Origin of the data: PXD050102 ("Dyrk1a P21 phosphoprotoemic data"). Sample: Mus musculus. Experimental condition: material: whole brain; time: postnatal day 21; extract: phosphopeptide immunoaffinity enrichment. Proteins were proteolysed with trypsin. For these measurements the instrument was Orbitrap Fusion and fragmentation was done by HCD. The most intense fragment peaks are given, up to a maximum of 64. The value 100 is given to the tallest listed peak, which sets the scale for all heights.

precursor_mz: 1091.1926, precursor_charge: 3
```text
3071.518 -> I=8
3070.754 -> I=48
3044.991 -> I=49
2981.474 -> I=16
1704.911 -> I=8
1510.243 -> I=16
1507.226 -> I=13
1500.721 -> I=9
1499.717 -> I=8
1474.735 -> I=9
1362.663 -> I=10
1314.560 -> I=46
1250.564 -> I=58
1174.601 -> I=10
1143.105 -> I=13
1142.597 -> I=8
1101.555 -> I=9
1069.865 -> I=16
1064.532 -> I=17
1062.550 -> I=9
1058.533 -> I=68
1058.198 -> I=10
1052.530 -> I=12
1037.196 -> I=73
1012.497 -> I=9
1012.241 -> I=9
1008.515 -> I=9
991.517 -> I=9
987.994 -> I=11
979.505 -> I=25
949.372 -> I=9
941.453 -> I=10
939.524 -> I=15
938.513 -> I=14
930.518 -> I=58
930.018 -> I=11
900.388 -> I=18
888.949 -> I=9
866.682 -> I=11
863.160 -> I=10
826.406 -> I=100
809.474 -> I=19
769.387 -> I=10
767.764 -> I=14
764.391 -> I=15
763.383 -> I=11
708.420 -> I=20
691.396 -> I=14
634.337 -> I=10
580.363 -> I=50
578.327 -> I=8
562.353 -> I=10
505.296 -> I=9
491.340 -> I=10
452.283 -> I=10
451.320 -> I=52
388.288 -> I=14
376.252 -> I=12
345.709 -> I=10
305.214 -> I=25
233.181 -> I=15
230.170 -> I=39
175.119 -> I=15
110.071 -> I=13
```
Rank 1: (tmtpro)-FGS(ph)ADNIAHLK(tmtpro)DPM(ox)EDGPPEEAAR, good
Mods: a TMTpro tag on the N-terminus, phosphorylation on S3, a TMTpro tag on K11 and oxidation on M14
Molecular formula: C125[13C]14H218N33[15N]4O49PS
Cleavages seen: 7 of 23
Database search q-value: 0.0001
Protein: Transmembrane and coiled-coil domains protein 2 (Tmcc2, Q80W04)
Position in protein: 433-456
Protein's organism: Mus musculus
Order not fixed by the main ion series: G2-H9, L10-D12, P13-M14, E15-D16, P18-A23
Peaks accounted for:
```text
3071.518 -> I=8 (unassigned)
3070.754 -> I=48 (unassigned)
3044.991 -> I=49 (unassigned)
2981.474 -> I=16 (unassigned)
1704.911 -> I=8 (unassigned)
1510.243 -> I=16 (unassigned)
1507.226 -> I=13 (unassigned)
1500.721 -> I=9 (unassigned)
1499.717 -> I=8 (unassigned)
1474.735 -> I=9 (unassigned)
1362.663 -> I=10 (unassigned)
1314.560 -> I=46 (y12)
1250.564 -> I=58 (y12-CH4SO)
1174.601 -> I=10 (b16-H3PO4++)
1143.105 -> I=13 (unassigned)
1142.597 -> I=8 (unassigned)
1101.555 -> I=9 (b14++)
1069.865 -> I=16 (parent-CH4SO+++)
1064.532 -> I=17 (unassigned)
1062.550 -> I=9 (b8-H3PO4)
1058.533 -> I=68 (parent-H3PO4+++)
1058.198 -> I=10 (unassigned)
1052.530 -> I=12 (unassigned)
1037.196 -> I=73 (unassigned)
1012.497 -> I=9 (unassigned)
1012.241 -> I=9 (unassigned)
1008.515 -> I=9 (unassigned)
991.517 -> I=9 (b7-H3PO4)
987.994 -> I=11 (y15++)
979.505 -> I=25 (b12++)
949.372 -> I=9 (unassigned)
941.453 -> I=10 (unassigned)
939.524 -> I=15 (unassigned)
938.513 -> I=14 (unassigned)
930.518 -> I=58 (b12-H3PO4++)
930.018 -> I=11 (unassigned)
900.388 -> I=18 (unassigned)
888.949 -> I=9 (unassigned)
866.682 -> I=11 (unassigned)
863.160 -> I=10 (unassigned)
826.406 -> I=100 (y8)
809.474 -> I=19 (unassigned)
769.387 -> I=10 (y7)
767.764 -> I=14 (unassigned)
764.391 -> I=15 (b5-H3PO4)
763.383 -> I=11 (unassigned)
708.420 -> I=20 (unassigned)
691.396 -> I=14 (unassigned)
634.337 -> I=10 (unassigned)
580.363 -> I=50 (unassigned)
578.327 -> I=8 (b3-H3PO4)
562.353 -> I=10 (unassigned)
505.296 -> I=9 (unassigned)
491.340 -> I=10 (unassigned)
452.283 -> I=10 (b1)
451.320 -> I=52 (unassigned)
388.288 -> I=14 (unassigned)
376.252 -> I=12 (unassigned)
345.709 -> I=10 (unassigned)
305.214 -> I=25 (cleaved tag)
233.181 -> I=15 (unassigned)
230.170 -> I=39 (unassigned)
175.119 -> I=15 (y1)
110.071 -> I=13 (imm. H)
```